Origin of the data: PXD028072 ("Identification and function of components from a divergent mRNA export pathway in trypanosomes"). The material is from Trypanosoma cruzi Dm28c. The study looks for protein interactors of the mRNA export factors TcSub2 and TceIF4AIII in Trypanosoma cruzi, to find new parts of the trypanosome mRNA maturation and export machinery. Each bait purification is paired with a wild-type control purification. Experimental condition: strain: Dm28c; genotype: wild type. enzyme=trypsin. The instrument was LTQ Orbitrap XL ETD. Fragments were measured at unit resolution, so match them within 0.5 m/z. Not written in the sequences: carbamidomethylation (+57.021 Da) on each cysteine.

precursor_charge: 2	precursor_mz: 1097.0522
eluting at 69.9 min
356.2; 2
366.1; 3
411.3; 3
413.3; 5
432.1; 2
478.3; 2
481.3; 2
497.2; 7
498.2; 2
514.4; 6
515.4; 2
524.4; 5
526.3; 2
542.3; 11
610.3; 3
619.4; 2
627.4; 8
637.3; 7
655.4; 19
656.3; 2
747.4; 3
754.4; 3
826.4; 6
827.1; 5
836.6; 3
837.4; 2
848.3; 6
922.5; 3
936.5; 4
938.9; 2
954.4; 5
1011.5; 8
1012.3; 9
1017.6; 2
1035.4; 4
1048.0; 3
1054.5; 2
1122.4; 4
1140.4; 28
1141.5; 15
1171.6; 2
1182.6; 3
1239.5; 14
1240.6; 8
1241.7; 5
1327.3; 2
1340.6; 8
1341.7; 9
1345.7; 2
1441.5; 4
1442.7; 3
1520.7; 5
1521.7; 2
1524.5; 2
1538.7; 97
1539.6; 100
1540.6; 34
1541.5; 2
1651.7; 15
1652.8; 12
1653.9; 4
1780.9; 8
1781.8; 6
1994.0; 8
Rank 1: LGELELPTTVEYTWEDVAK [99%]
PTMs: none; Formula: C100H153N21O34; Bond coverage: 12 of 18; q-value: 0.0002; From protein: Fatty acid desaturase (TCDM_09541, V5D5L9); Location: 185-203
Peak labels:
356.2; 2 ?
366.1; 3 ?
411.3; 3 ?
413.3; 5 b4
432.1; 2 y4
478.3; 2 ?
481.3; 2 ?
497.2; 7 ?
498.2; 2 ?
514.4; 6 a5
515.4; 2 ?
524.4; 5 b5-H2O
526.3; 2 ?
542.3; 11 b5
610.3; 3 ?
619.4; 2 ?
627.4; 8 a6
637.3; 7 b6-H2O
655.4; 19 b6
656.3; 2 b6 13C
747.4; 3 y6
754.4; 3 ?
826.4; 6 y14^2
827.1; 5 ?
836.6; 3 ?
837.4; 2 ?
848.3; 6 y7
922.5; 3 ?
936.5; 4 b9-H2O
938.9; 2 ?
954.4; 5 b9
1011.5; 8 y8
1012.3; 9 y17^2
1017.6; 2 ?
1035.4; 4 b10-H2O
1048.0; 3 ?
1054.5; 2 ?
1122.4; 4 y9-H2O
1140.4; 28 y9
1141.5; 15 y9 13C
1171.6; 2 ?
1182.6; 3 b11
1239.5; 14 y10
1240.6; 8 y10 13C
1241.7; 5 ?
1327.3; 2 ?
1340.6; 8 y11
1341.7; 9 ?
1345.7; 2 b12
1441.5; 4 y12
1442.7; 3 y12 13C
1520.7; 5 y13-H2O
1521.7; 2 ?
1524.5; 2 ?
1538.7; 97 y13
1539.6; 100 y13 13C
1540.6; 34 ?
1541.5; 2 ?
1651.7; 15 y14
1652.8; 12 y14 13C
1653.9; 4 ?
1780.9; 8 y15
1781.8; 6 y15 13C
1994.0; 8 ?